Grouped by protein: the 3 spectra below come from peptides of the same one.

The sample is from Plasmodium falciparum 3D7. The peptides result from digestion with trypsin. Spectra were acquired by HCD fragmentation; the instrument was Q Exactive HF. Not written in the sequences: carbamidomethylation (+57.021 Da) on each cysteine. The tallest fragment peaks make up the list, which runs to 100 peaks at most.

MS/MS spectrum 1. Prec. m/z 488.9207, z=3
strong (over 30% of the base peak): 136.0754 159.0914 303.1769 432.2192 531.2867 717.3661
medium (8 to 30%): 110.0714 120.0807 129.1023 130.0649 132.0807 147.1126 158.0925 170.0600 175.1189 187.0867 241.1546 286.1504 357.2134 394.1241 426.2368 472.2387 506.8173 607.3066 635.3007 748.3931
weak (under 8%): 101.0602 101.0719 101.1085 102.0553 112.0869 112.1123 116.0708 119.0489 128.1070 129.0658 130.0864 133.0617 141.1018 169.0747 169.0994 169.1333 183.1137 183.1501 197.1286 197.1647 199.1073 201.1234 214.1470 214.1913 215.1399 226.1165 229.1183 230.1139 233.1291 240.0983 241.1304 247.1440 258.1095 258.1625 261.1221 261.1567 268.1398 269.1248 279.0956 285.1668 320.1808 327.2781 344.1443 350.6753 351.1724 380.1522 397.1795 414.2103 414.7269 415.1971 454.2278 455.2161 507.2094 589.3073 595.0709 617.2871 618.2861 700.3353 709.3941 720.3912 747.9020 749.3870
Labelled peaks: {"immonium Q": 101.0719, "a1+": 101.1085, "immonium E": 102.0553, "immonium R-NH3": 112.0869, "immonium Y": 136.0754, "y1-NH3+": 158.0925, "immonium W": 159.0914, "y1+": 175.1189, "int(ID-CO)": 201.1234, "a2+": 214.1913, "int(ID)": 229.1183, "int(EQ-CO)": 230.1139, "int(EQ-H2O)": 240.0983, "int(EQ)": 258.1095, "int(DY)": 279.0956, "y2-H2O+": 285.1668, "y2-NH3+": 286.1504, "y2+": 303.1769, "int(IDD)": 344.1443, "y5-NH3++": 350.6753, "b3+": 357.2134, "int(DDY)": 394.1241, "y3-H2O+": 414.2103, "y3-NH3+": 415.1971, "y3+": 432.2192, "b4-H2O+": 454.2278, "b4-NH3+": 455.2161, "b4+": 472.2387, "int(IDDY)": 507.2094, "y4+": 531.2867, "a5+": 607.3066, "b5-H2O+": 617.2871, "b5+": 635.3007, "y5-NH3+": 700.3353, "y5+": 717.3661, "a6+": 720.3912, "b6+": 748.3931}
Suggested sequence: KIDDYLWVEQR
Reliability: 99%

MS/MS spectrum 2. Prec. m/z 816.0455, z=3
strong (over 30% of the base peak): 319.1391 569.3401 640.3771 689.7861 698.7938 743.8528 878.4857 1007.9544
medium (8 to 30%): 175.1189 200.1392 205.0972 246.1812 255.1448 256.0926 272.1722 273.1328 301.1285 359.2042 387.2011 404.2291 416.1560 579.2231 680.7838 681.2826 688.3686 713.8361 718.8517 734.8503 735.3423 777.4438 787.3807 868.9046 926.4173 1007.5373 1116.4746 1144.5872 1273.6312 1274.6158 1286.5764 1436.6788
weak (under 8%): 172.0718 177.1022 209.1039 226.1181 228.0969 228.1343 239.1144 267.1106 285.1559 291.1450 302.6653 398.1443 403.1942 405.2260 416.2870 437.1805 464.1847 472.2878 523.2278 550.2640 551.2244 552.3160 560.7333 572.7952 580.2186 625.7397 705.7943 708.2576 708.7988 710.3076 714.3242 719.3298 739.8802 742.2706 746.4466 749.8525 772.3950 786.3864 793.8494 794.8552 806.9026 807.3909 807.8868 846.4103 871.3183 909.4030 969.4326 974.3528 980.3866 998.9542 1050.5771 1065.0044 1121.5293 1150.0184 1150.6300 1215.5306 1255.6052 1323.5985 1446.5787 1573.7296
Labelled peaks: {"int(GN)": 172.0718, "y1+": 175.1189, "a2+": 177.1022, "b2+": 205.0972, "int(HA)": 209.1039, "y4-NH3++": 228.1343, "int(TH)": 239.1144, "y2-NH3+": 255.1448, "int(EH)": 267.1106, "y2+": 272.1722, "int(GNI)": 285.1559, "a3+": 291.1450, "b3-H2O+": 301.1285, "b3+": 319.1391, "y3+": 359.2042, "int(DYH)": 416.1560, "y4+": 472.2878, "y5-NH3+": 552.3160, "y5+": 569.3401, "y10++": 572.7952, "int(YDYH)": 579.2231, "y6+": 640.3771, "b6+": 710.3076, "y12++": 718.8517, "y7+": 777.4438, "y13++": 787.3807, "y14++": 868.9046, "y8+": 878.4857, "y15++": 926.4173, "y16-H2O++": 998.9542, "y9+": 1007.5373, "y16++": 1007.9544, "y18++": 1121.5293, "y10+": 1144.5872, "y19++": 1150.0184, "y11-H2O+": 1255.6052, "y11+": 1273.6312, "y12+": 1436.6788, "y13+": 1573.7296}
Suggested sequence: FGNIYDYHYEHETHAPLSPR
Reliability: 99%

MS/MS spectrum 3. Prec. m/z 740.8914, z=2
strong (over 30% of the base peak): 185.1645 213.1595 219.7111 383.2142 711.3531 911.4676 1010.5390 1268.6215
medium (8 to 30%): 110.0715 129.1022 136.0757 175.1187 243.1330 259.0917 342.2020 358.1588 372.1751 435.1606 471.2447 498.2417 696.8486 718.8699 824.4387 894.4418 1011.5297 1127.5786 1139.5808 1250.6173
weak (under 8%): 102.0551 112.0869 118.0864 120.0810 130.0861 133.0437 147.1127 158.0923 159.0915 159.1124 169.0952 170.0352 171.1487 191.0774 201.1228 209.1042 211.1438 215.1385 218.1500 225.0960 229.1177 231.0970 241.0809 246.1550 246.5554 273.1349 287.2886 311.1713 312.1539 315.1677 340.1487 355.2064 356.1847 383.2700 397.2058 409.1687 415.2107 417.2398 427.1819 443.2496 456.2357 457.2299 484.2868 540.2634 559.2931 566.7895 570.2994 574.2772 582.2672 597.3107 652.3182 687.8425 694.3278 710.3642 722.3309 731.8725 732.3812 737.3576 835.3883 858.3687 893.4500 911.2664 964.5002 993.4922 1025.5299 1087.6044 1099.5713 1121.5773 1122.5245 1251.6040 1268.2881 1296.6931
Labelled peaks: {"immonium E": 102.0551, "immonium H": 110.0715, "immonium R-NH3": 112.0869, "y1-NH3+": 158.0923, "y1+": 175.1187, "a2+": 185.1645, "int(SI)": 201.1228, "int(HA)": 209.1042, "b2+": 213.1595, "int(IE-CO)": 215.1385, "int(EV)": 229.1177, "int(EE-CO)": 231.0970, "int(EE-H2O)": 241.0809, "int(IE)": 243.1330, "y2+": 246.1550, "int(EE)": 259.0917, "int(SIN)": 315.1677, "int(EEV-H2O)": 340.1487, "b3+": 342.2020, "int(EEV)": 358.1588, "int(IEE)": 372.1751, "y3+": 383.2142, "a4+": 443.2496, "y8++": 456.2357, "b4+": 471.2447, "y4+": 498.2417, "y10++": 570.2994, "y5+": 597.3107, "y6-NH3+": 694.3278, "y6+": 711.3531, "prec-NH3++": 732.3812, "y7+": 824.4387, "y8-H2O+": 893.4500, "y8-NH3+": 894.4418, "y8+": 911.4676, "y9+": 1010.5390, "y10-H2O+": 1121.5773, "y10+": 1139.5808, "y11-H2O+": 1250.6173, "y11-NH3+": 1251.6040, "y11+": 1268.6215}
Suggested sequence: VIEEVSINVDHAR
Reliability: 99%

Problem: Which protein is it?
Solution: Gamete antigen 27/25 (PF3D7_1302100, Q8IEU2).

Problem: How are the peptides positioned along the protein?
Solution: FGNIYDYHYEHETHAPLSPR (15-34), KIDDYLWVEQR (121-131), VIEEVSINVDHAR (132-144).

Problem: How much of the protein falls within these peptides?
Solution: 44 of 217 residues; coverage 20%.